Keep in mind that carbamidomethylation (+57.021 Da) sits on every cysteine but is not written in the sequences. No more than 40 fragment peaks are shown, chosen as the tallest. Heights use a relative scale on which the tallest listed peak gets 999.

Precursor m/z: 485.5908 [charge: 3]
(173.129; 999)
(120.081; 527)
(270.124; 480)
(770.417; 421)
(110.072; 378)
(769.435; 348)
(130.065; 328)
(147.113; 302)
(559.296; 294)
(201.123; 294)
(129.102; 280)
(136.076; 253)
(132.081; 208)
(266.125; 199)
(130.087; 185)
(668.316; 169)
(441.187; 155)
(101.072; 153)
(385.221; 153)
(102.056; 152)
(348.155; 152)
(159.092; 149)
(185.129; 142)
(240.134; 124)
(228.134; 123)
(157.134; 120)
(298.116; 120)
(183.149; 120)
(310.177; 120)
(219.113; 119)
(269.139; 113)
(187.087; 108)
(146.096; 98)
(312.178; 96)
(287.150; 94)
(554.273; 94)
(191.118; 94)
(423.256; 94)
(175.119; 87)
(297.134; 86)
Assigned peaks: 101.072 -> a1 | 110.072 -> Imm-H | 120.081 -> Imm-F | 129.102 -> y1-H2O | 130.087 -> y1-NH3 | 147.113 -> y1 | 159.092 -> Imm-W | 287.150 -> a2 | 297.134 -> b2-H2O | 298.116 -> b2-NH3 | 385.221 -> y6(2+) | 441.187 -> b4-H2O | 554.273 -> b5-H2O | 559.296 -> y4 | 668.316 -> b6-H2O | 769.435 -> y6
Putative peptide: QWGSLNPLHQFK, 90%
Chemical formula: C68H99N19O17
Monoisotopic mass: 1453.7466 Da
Precursor error: +2.7 ppm
Share of listed intensity explained: 41%
Cleavages seen: 3 of 11
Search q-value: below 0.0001
Neutral mass: 1453.751 Da
Stretches of unproven order: Q1-N6, P7-L8, H9-F11

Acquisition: The proteins had been digested by trypsin. Fragmented by HCD.